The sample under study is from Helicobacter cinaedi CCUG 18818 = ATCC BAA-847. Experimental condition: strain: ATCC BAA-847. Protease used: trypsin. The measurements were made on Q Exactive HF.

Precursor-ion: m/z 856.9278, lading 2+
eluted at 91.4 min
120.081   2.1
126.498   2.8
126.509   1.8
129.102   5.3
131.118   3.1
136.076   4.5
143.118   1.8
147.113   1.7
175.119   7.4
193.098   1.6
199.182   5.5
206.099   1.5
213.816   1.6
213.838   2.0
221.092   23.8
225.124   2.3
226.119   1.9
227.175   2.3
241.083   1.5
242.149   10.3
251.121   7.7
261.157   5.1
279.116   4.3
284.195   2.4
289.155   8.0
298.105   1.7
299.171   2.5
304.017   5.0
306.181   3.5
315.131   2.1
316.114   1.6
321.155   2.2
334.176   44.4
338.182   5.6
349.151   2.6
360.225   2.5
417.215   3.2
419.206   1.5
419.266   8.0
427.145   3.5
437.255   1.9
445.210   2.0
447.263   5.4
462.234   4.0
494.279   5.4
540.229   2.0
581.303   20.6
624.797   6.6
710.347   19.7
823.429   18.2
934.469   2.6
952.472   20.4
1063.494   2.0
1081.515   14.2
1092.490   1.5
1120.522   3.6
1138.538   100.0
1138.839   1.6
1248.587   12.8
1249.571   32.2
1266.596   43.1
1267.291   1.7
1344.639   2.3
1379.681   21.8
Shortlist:
  YGIIQGEEIESGVYR (0.99)
Modifications: none | Formula: C76H117N19O26 | Theoretical neutral mass: 1711.8417 Da | Matched intensity: 83% | Measured neutral mass: 1711.841 Da | Order not fixed by the main ion series: Y1-G2, S11-G12
Peak labels: [(175.119, "y1"), (338.182, "y2"), (437.255, "y3"), (581.303, "y5"), (710.347, "y6"), (823.429, "y7"), (952.472, "y8"), (1081.515, "y9"), (1138.538, "y10"), (1266.596, "y11"), (1379.681, "y12"), (221.092, "b2"), (334.176, "b3"), (447.263, "b4"), (321.155, "y2-17"), (934.469, "y8-18"), (1120.522, "y10-18"), (1248.587, "y11-18"), (1249.571, "y11-17"), (624.797, "y11-18^2+"), (193.098, "a2"), (306.181, "a3"), (419.266, "a4"), (199.182, "II-28 internal"), (227.175, "II internal"), (242.149, "IQ internal"), (284.195, "GII internal"), (298.105, "GEE-18 internal"), (299.171, "IQG internal"), (315.131, "QGE internal"), (316.114, "GEE internal"), (136.076, "imm Y")]